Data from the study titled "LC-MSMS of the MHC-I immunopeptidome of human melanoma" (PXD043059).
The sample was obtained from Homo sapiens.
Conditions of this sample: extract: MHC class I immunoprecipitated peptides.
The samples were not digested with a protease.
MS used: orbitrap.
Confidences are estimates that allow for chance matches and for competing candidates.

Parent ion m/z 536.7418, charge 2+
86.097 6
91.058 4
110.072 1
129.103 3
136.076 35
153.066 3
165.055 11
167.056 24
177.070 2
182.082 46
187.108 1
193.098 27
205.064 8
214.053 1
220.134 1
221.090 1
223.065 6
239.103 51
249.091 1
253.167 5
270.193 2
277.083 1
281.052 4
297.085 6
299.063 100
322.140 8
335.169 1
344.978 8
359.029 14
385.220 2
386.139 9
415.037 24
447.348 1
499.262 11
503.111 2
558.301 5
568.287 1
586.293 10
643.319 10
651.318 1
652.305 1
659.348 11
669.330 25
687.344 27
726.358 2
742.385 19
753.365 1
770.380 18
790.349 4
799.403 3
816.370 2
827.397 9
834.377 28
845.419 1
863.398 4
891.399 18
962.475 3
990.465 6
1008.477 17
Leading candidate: LRDNSTM[Oxidation]GY
Certainty: 0.99
Monoisotopic mass: 1071.4655 Da; Precursor error: +3.3 ppm; Order not shown by the fragments: L1-R2
Marked peaks: {"86.097": "immonium L/I", "136.076": "immonium Y", "177.070": "int(M[Oxidation]G-CO)", "182.082": "y1", "205.064": "int(M[Oxidation]G)", "221.090": "y2-H2O", "239.103": "y2", "249.091": "int(TM[Oxidation])", "253.167": "b2-NH3", "270.193": "b2", "322.140": "y3-CH4SO", "335.169": "b6-H2O++", "385.220": "b3", "386.139": "y3", "499.262": "b4", "558.301": "a5", "568.287": "b5-H2O", "586.293": "b5", "659.348": "a6", "669.330": "b6-H2O", "687.344": "b6", "770.380": "b7-CH4SO", "816.370": "b7-H2O", "827.397": "b8-CH4SO", "834.377": "b7", "891.399": "b8"}